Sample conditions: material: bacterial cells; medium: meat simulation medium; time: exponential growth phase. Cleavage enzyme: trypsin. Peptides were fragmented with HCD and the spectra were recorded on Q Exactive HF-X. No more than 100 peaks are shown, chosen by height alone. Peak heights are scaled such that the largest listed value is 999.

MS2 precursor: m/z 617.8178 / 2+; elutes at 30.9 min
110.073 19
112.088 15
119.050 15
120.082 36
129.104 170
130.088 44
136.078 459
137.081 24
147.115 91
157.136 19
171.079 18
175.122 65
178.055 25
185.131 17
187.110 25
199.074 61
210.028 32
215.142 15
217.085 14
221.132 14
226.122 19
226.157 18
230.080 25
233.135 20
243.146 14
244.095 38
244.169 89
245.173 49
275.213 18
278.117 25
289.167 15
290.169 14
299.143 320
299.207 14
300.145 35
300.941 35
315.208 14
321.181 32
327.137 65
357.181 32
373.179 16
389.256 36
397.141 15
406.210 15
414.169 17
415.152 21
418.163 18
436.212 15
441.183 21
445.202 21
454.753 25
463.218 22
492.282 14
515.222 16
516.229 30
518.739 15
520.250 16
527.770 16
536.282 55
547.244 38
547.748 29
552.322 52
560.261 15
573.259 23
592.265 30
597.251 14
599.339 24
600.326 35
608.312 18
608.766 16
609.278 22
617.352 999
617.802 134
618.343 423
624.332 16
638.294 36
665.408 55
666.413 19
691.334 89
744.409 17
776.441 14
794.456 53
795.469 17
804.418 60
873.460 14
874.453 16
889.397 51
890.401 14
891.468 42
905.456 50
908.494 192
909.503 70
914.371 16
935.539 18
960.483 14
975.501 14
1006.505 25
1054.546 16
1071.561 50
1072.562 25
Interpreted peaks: 129.104 (y1-H2O); 130.088 (y1-NH3); 136.078 (Y immonium); 137.081 (Y immonium iso1); 147.115 (y1); 243.146 (NK internal); 244.095 (NE internal); 275.213 (y2); 278.117 (YN internal); 299.143 (a2); 300.145 (a2 iso1); 327.137 (b2); 357.181 (NEL internal); 389.256 (y3); 441.183 (b3); 454.753 (y7++); 520.250 (YNEL internal); 527.770 (y8-NH3++); 536.282 (y8++); 552.322 (y4); 665.408 (y5); 666.413 (y5 iso1); 776.441 (y6-H2O); 794.456 (y6); 891.468 (y7-NH3); 908.494 (y7); 909.503 (y7 iso1); 1071.561 (y8); 1072.562 (y8 iso1)
Rank 1: YYNELYNKK, 99%
Theoretical neutral mass: 1233.6030 Da; Explained intensity: 39%; Cleavages seen: 8 of 8; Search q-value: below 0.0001; Protein: LysR family transcriptional regulator (KII88_06135, A0AB35G0J4); Location: 8-16; Taxon: Leuconostoc gelidum; Precursor neutral mass: 1233.621 Da; Stretches of unproven order: none